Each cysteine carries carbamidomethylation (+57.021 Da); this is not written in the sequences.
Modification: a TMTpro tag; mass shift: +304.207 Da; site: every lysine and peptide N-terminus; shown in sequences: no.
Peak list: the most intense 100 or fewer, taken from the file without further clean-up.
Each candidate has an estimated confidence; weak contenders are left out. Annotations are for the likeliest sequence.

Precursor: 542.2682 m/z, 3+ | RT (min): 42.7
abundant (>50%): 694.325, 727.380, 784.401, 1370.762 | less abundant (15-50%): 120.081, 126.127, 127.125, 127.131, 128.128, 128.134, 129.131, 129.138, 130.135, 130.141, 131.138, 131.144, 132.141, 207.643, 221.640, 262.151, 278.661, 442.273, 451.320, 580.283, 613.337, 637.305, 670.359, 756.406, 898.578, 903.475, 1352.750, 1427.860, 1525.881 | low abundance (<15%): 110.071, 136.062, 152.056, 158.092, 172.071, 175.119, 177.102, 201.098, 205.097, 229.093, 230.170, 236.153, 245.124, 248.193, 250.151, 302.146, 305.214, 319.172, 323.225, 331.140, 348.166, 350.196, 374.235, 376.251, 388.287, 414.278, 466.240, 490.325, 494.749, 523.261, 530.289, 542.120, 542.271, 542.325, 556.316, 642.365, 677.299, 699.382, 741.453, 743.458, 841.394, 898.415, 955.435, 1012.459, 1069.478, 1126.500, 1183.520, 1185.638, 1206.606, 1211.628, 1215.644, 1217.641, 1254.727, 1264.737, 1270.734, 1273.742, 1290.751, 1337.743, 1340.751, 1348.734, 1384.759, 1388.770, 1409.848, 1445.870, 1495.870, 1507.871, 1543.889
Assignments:
| m/z | ion |
|---|---|
| 110.071 | imm. H |
| 120.081 | imm. F |
| 126.127 | reporter |
| 127.125 | reporter |
| 127.131 | reporter |
| 128.128 | reporter |
| 128.134 | reporter |
| 129.131 | reporter |
| 129.138 | reporter |
| 130.135 | reporter |
| 130.141 | reporter |
| 131.138 | reporter |
| 131.144 | reporter |
| 132.141 | reporter |
| 158.092 | y1-NH3+ |
| 172.071 | int GGG |
| 175.119 | y1+ |
| 177.102 | int GF-CO |
| 205.097 | int GF |
| 221.640 | b1++ |
| 229.093 | int GGGG |
| 245.124 | y2-NH3+ |
| 250.151 | b2++ |
| 262.151 | y2+ |
| 278.661 | b3++ |
| 302.146 | y3-NH3+ |
| 305.214 | tag ion |
| 319.172 | y3+ |
| 414.278 | a1+ |
| 442.273 | b1+ |
| 466.240 | y4+ |
| 494.749 | b9++ |
| 523.261 | y5+ |
| 542.271 | p+++ |
| 556.316 | b3+ |
| 580.283 | y6+ |
| 613.337 | b4+ |
| 637.305 | y7+ |
| 642.365 | a5+ |
| 670.359 | b5+ |
| 677.299 | y8-NH3+ |
| 694.325 | y8+ |
| 699.382 | a6+ |
| 727.380 | b6+ |
| 756.406 | a7+ |
| 784.401 | b7+ |
| 841.394 | y9+ |
| 898.415 | y10+ |
| 955.435 | y11+ |
| 1012.459 | y12+ |
| 1069.478 | y13+ |
| 1126.500 | y14+ |
| 1183.520 | y15+ |
Top candidate: HGGGGGGFGGGGFGSR (0.99)
Molecular formula: C63[13C]7H102N22[15N]2O21 | Theoretical neutral mass: 1623.7827 Da | Matched intensity: 68% | From protein: Keratin, type II cytoskeletal 2 epidermal (KRT2, P35908) | Location: 46-61 | Residues whose order the peaks leave open: none

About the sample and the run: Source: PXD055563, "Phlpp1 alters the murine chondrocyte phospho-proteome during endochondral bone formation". organism=Mus musculus. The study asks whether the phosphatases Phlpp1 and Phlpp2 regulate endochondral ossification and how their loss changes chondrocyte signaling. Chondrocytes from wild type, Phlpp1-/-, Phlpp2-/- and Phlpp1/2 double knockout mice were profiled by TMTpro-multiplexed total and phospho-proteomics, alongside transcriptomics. Sample details: material: chondrocytes; extract: phosphopeptide enriched (Fe-NTA); fraction: 02. Digestion of the proteins employed trypsin. The instrument was Orbitrap Fusion Lumos.